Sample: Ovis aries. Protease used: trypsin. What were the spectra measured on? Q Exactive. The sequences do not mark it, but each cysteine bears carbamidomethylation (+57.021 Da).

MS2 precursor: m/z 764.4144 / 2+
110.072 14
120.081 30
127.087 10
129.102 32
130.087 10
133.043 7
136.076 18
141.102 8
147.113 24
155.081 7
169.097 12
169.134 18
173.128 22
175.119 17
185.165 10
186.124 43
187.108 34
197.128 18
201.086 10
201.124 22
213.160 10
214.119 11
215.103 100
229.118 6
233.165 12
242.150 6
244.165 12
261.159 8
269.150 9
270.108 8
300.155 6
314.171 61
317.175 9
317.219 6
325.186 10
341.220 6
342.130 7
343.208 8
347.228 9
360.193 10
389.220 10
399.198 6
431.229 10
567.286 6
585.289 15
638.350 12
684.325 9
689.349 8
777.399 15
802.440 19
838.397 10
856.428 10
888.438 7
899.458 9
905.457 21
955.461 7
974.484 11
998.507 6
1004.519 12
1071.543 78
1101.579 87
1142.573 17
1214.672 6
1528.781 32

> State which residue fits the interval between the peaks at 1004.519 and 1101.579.
gap=97.060; residue=proline (P); residue mass=97.053

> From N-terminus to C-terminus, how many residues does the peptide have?
The peptide is 14 residues long.

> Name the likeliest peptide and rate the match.
DVVLPVQTEETAVK [very strong, 99%]

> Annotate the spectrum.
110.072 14 unassigned
120.081 30 unassigned
127.087 10 unassigned
129.102 32 y1-H2O
130.087 10 y1-NH3
133.043 7 unassigned
136.076 18 unassigned
141.102 8 unassigned
147.113 24 y1
155.081 7 unassigned
169.097 12 unassigned
169.134 18 unassigned
173.128 22 unassigned
175.119 17 unassigned
185.165 10 unassigned
186.124 43 unassigned
187.108 34 a2
197.128 18 unassigned
201.086 10 unassigned
201.124 22 unassigned
213.160 10 unassigned
214.119 11 unassigned
215.103 100 b2
229.118 6 unassigned
233.165 12 unassigned
242.150 6 unassigned
244.165 12 unassigned
261.159 8 unassigned
269.150 9 unassigned
270.108 8 unassigned
300.155 6 unassigned
314.171 61 b3
317.175 9 unassigned
317.219 6 y3
325.186 10 internal PVQ
341.220 6 unassigned
342.130 7 unassigned
343.208 8 unassigned
347.228 9 unassigned
360.193 10 unassigned
389.220 10 unassigned
399.198 6 unassigned
431.229 10 unassigned
567.286 6 unassigned
585.289 15 unassigned
638.350 12 unassigned
684.325 9 internal PVQTEE
689.349 8 unassigned
777.399 15 y7
802.440 19 unassigned
838.397 10 unassigned
856.428 10 unassigned
888.438 7 y8-NH3
899.458 9 unassigned
905.457 21 y8
955.461 7 unassigned
974.484 11 unassigned
998.507 6 unassigned
1004.519 12 y9
1071.543 78 unassigned
1101.579 87 y10
1142.573 17 unassigned
1214.672 6 y11
1528.781 32 unassigned

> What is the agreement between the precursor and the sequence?
Error in ppm: -3.2 (calculated m/z 764.4169).

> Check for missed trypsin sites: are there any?
None present.

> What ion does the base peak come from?
You are looking at b2 at m/z 215.103, which corresponds to the first 2 residues (DV), charge 1+.

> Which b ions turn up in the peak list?
b2 and b3.